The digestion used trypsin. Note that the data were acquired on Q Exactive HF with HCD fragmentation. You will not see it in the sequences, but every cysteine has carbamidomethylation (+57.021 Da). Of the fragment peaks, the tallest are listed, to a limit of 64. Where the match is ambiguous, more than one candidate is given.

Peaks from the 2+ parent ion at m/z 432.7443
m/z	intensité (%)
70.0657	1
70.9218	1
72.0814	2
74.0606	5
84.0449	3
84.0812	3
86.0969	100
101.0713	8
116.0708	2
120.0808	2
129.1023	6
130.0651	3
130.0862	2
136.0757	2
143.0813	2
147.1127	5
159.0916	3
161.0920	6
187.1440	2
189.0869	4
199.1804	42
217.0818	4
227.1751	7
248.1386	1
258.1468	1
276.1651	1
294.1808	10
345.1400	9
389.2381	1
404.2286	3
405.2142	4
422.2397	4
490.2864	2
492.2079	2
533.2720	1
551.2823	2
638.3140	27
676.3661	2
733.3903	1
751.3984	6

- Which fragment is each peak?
  y(1)+ +K 147.1127
y(2)+ +F 294.1808
y(3)+ +Q 422.2397
y(4)+ +E 551.2823
y(5)+ +S 638.3140
y(6)+ +L 751.3984
b(2)+ +LL 227.1751
y(1)-H2O+ 129.1023
y(1)-NH3+ 130.0862
y(3)-H2O+ 404.2286
y(3)-NH3+ 405.2142
y(4)-H2O+ 533.2720
y(6)-H2O+ 733.3903
a(2)+ 199.1804
internal SE-CO 189.0869
internal SE 217.0818
internal SEQ 345.1400
internal SEQF 492.2079
immonium E-H2O 84.0449
immonium K-NH3 84.0812
immonium L/I 86.0969
immonium Q 101.0713
immonium F 120.0808

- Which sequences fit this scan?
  {"LLSEQFK": 0.99}

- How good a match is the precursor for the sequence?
  The calculated m/z equals 432.7449; accordingly, the error equals -1.4 ppm.

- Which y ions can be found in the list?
  y1, y2, y3, y4, y5 and y6.